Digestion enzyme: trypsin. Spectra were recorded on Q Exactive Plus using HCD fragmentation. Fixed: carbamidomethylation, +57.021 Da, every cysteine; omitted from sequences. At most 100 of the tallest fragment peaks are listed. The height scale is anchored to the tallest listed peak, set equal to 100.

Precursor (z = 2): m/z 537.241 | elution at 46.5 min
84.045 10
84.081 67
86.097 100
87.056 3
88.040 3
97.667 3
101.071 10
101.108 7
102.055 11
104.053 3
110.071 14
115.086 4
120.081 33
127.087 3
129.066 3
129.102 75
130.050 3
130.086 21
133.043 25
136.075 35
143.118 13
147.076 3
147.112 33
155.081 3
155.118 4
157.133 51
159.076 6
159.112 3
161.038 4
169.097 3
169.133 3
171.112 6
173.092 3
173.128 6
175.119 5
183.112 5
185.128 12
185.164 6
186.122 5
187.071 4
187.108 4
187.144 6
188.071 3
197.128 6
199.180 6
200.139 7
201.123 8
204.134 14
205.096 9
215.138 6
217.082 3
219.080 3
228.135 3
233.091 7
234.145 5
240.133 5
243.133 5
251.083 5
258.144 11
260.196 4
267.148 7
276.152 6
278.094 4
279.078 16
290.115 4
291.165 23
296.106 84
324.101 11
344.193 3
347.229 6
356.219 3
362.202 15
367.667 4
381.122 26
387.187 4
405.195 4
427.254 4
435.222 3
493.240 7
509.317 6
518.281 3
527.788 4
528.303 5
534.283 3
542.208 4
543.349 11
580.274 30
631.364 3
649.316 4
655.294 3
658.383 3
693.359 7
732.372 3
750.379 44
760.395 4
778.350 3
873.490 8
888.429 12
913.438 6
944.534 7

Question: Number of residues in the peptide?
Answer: It contains 10 residues.

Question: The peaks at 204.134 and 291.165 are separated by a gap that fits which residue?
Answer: Between the peaks lies a gap of 87.031, matching serine (S), for which the residue mass is 87.032.

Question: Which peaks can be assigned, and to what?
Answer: {"147.112": "y1+", "204.134": "y2+", "291.165": "y3+", "362.202": "y4+", "493.240": "y5+", "580.274": "y6+", "693.359": "y7+", "750.379": "y8+", "913.438": "y9+", "324.101": "b2+", "381.122": "b3+", "129.102": "y1-H2O+", "130.086": "y1-NH3+", "186.122": "y2-H2O+", "187.108": "y2-NH3+", "344.193": "y4-H2O+", "732.372": "y8-H2O+", "133.043": "a1+", "296.106": "a2+", "143.118": "internal GI-CO", "159.076": "internal AS", "171.112": "internal GI", "173.128": "internal IS-CO", "183.112": "internal IS-H2O", "201.123": "internal IS", "219.080": "internal SM", "240.133": "internal GIS-H2O", "258.144": "internal GIS", "290.115": "internal SMA", "84.081": "immonium K-NH3", "86.097": "immonium L/I", "101.108": "immonium K", "104.053": "immonium M", "136.075": "immonium Y"}

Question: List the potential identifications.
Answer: CYGISMASGK
Confidence: 99%
Alternative assignments: none close